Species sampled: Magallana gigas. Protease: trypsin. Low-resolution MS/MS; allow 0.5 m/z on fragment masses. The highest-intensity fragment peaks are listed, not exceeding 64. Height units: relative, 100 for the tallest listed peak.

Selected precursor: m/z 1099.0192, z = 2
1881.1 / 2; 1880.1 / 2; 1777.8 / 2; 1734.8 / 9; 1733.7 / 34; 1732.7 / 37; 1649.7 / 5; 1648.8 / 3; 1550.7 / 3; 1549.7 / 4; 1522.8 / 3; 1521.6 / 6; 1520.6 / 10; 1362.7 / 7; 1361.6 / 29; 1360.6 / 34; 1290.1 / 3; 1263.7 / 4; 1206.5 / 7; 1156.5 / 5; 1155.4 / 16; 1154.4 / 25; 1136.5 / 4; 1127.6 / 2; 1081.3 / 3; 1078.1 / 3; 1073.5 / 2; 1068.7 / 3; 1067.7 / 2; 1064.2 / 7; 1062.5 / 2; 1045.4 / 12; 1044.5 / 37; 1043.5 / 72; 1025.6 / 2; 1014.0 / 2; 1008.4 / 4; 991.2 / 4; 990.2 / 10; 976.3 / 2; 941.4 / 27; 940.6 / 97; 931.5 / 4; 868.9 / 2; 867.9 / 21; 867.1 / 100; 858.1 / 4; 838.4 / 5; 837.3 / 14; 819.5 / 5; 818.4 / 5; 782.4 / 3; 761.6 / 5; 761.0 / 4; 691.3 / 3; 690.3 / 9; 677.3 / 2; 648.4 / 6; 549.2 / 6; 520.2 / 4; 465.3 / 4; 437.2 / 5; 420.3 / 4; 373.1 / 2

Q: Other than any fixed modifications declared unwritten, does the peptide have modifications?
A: Yes, this peptide carries carbamidomethylation on C7.

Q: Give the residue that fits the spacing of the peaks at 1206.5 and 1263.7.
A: The residue mass of glycine (G) is 57.0, which matches the gap of 57.2.

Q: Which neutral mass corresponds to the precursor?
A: 2196.024 Da. Working: subtract the proton mass 1.00728 from the m/z, then multiply by 2.

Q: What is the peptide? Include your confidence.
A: FAVFPDC[Carbamidomethyl]PGYPQGLVEASDK
Confidence: 0.99
Competing matches: nothing close

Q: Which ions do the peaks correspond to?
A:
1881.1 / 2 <n/a>; 1880.1 / 2 <n/a>; 1777.8 / 2 <b16>; 1734.8 / 9 <n/a>; 1733.7 / 34 <y16 M+1>; 1732.7 / 37 <y16>; 1649.7 / 5 <n/a>; 1648.8 / 3 <b15>; 1550.7 / 3 <b14 M+1>; 1549.7 / 4 <b14>; 1522.8 / 3 <n/a>; 1521.6 / 6 <n/a>; 1520.6 / 10 <y14>; 1362.7 / 7 <n/a>; 1361.6 / 29 <y13 M+1>; 1360.6 / 34 <y13>; 1290.1 / 3 <n/a>; 1263.7 / 4 <y12>; 1206.5 / 7 <y11>; 1156.5 / 5 <n/a>; 1155.4 / 16 <b10 M+1>; 1154.4 / 25 <b10>; 1136.5 / 4 <b10-H2O>; 1127.6 / 2 <n/a>; 1081.3 / 3 <n/a>; 1078.1 / 3 <n/a>; 1073.5 / 2 <n/a>; 1068.7 / 3 <n/a>; 1067.7 / 2 <n/a>; 1064.2 / 7 <n/a>; 1062.5 / 2 <n/a>; 1045.4 / 12 <n/a>; 1044.5 / 37 <y10 M+1>; 1043.5 / 72 <y10>; 1025.6 / 2 <n/a>; 1014.0 / 2 <n/a>; 1008.4 / 4 <n/a>; 991.2 / 4 <n/a>; 990.2 / 10 <y18++>; 976.3 / 2 <n/a>; 941.4 / 27 <n/a>; 940.6 / 97 <y17++>; 931.5 / 4 <n/a>; 868.9 / 2 <n/a>; 867.9 / 21 <n/a>; 867.1 / 100 <y16++>; 858.1 / 4 <n/a>; 838.4 / 5 <b7 M+1>; 837.3 / 14 <b7>; 819.5 / 5 <n/a>; 818.4 / 5 <n/a>; 782.4 / 3 <n/a>; 761.6 / 5 <n/a>; 761.0 / 4 <y14++>; 691.3 / 3 <n/a>; 690.3 / 9 <n/a>; 677.3 / 2 <b6>; 648.4 / 6 <y6>; 549.2 / 6 <y5>; 520.2 / 4 <n/a>; 465.3 / 4 <b4>; 437.2 / 5 <a4>; 420.3 / 4 <n/a>; 373.1 / 2 <n/a>

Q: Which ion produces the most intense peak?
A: m/z 867.1 is due to y16++, that is, the last 16 residues (PDCPGYPQGLVEASDK), charge 2+.

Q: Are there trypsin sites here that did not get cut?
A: No, none.

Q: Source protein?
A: Uncharacterized protein (A0A8W8M1D6), residues 450 to 469; it is shared, with other genes numbering 4.

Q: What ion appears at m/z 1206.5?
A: m/z 1206.5, ion y11, the last 11 residues (YPQGLVEASDK), charge 1+.